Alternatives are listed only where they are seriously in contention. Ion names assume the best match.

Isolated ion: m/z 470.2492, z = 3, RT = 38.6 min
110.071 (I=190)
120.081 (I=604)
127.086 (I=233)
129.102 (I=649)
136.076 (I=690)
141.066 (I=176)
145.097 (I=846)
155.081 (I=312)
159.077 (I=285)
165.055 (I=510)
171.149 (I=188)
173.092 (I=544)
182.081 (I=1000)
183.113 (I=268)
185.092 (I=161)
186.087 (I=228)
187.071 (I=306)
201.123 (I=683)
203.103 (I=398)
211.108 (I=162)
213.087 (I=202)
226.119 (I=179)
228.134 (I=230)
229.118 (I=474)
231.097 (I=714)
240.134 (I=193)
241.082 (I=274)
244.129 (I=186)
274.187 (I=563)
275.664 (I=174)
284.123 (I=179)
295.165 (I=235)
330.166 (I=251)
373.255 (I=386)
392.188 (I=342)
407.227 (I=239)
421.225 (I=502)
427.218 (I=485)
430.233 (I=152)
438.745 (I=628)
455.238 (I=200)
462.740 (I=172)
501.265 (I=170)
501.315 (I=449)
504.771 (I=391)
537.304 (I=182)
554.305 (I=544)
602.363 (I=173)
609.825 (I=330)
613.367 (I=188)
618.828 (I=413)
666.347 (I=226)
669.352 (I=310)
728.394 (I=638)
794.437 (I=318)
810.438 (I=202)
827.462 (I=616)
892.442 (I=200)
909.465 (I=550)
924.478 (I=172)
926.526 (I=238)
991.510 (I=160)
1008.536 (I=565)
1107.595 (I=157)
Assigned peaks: 136.076: immonium Y, 145.097: a2, 155.081: b2-H2O, 173.092: b2, 182.081: y1, 284.123: b3-H2O, 295.165: y2, 330.166: TEV internal, 455.238: y7 2+, 501.265: DKEK internal, 504.771: y8 2+, 537.304: y4, 554.305: y9 2+, 609.825: y10-H2O 2+, 618.828: y10 2+, 666.347: y5, 669.352: y11 2+, 794.437: y6, 892.442: y7-NH3, 909.465: y7, 991.510: y8-NH3, 1008.536: y8, 1107.595: y9
Proposed peptide: ATEVVDKEKNLY (high, 99%)
Chemical formula: C62H101N15O22
Mass error: +0.9 ppm
Bonds covered: 10 of 11
Source protein: NACHT, LRR and PYD domains-containing protein 1 (NLRP1, Q9C000)
Protein positions: 1087-1098
Precursor neutral mass: 1407.726 Da

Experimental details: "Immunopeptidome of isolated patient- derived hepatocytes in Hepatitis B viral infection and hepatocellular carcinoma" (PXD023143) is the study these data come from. The biological material was derived from Homo sapiens. Recorded for this sample: extract: HLA-I bound peptides (immunoprecipitation). No digest: the peptides were measured without adding a protease. Run on Orbitrap Fusion Lumos, fragmented with HCD.